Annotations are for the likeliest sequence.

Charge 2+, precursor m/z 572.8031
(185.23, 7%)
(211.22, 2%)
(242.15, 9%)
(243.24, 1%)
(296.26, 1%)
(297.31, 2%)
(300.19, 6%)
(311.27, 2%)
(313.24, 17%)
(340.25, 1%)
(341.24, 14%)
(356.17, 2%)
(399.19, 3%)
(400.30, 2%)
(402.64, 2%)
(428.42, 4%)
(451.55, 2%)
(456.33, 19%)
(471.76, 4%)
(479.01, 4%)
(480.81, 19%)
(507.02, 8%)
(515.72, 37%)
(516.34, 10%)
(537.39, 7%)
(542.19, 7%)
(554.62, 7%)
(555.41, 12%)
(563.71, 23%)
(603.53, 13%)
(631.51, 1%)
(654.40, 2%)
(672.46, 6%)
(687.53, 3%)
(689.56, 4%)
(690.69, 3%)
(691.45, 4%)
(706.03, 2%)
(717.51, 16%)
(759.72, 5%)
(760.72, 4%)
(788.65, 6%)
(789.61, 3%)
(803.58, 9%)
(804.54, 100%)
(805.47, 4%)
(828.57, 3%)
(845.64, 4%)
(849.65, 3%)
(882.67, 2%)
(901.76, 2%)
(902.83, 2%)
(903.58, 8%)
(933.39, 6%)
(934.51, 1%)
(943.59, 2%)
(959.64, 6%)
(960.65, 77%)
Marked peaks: 242.15: b3, 300.19: y2, 313.24: a4, 341.24: b4, 399.19: y3, 428.42: b5, 456.33: y4, 480.81: y9^2, 537.39: y10^2, 563.71: prec-18^2, 603.53: y5, 672.46: b7-17, 689.56: b7, 717.51: y6, 804.54: y7, 805.47: y7+i, 828.57: b9-17, 845.64: b9, 903.58: y8, 960.65: y9
Candidate: AIGVSNFGVDR[Label:13C(6)15N(4)], 0.99
Modified residues: a heavy SILAC label on R11 | Molecular formula: C43[13C]6H79N11[15N]4O16 | Intensity explained: 66% | Bonds covered: 9 of 10 | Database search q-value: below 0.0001 | Stretches of unproven order: D10-R11

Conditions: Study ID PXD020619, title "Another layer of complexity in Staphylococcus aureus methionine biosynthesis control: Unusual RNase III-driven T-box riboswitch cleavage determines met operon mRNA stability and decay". Sample organism: Staphylococcus aureus subsp. aureus str. Newman. Sample details: strain: Newman; material: cells; medium: chemically defined medium without methionine; treatment: methionine addition after methionine deprivation; dose: 10 mM methionine. Protease: trypsin. Fragment masses are of low resolution, good to about 0.5 m/z.